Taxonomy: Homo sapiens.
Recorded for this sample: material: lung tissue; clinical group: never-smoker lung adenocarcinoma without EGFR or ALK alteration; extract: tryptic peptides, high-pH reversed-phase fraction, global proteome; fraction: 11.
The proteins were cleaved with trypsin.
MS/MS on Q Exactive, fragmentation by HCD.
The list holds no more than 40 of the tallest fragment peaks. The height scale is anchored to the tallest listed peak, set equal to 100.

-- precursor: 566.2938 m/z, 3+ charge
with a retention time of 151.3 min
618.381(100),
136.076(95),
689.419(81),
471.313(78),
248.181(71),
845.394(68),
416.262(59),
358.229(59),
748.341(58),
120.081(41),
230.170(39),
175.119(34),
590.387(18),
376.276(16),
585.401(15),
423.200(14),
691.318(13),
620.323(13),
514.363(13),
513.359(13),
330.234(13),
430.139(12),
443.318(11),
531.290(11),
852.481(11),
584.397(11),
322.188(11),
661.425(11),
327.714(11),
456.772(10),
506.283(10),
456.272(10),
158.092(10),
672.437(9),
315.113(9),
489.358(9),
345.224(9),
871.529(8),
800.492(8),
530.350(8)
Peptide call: [TMT6plex]-QLFAYPGC[Carbamidomethyl]DAGIR
Conf.: 99%
Alternative assignments: n/a
Chemical formula: C73[13C]4H118N19[15N]O21S | Calculated monoisotopic mass: 1695.8606 Da | Precursor mass error: -0.6 ppm | Matched intensity: 78% | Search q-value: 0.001 | Protein: Lipopolysaccharide-responsive and beige-like anchor protein (LRBA, P50851) | Observed mass: 1695.860 Da
Peak annotations: 120.081 [F immonium], 136.076 [Y immonium], 158.092 [y_1-NH3], 175.119 [y_1], 230.170 [cleaved tag], 315.113 [int(PGC[Carbamidomethyl])], 330.234 [a_1], 345.224 [y_3], 358.229 [b_1], 416.262 [y_4], 423.200 [y_8 2+], 430.139 [int(PGC[Carbamidomethyl]D)], 443.318 [a_2], 471.313 [b_2], 531.290 [y_5], 590.387 [a_3], 618.381 [b_3], 661.425 [a_4], 689.419 [b_4], 691.318 [y_6], 748.341 [y_7], 845.394 [y_8], 852.481 [b_5]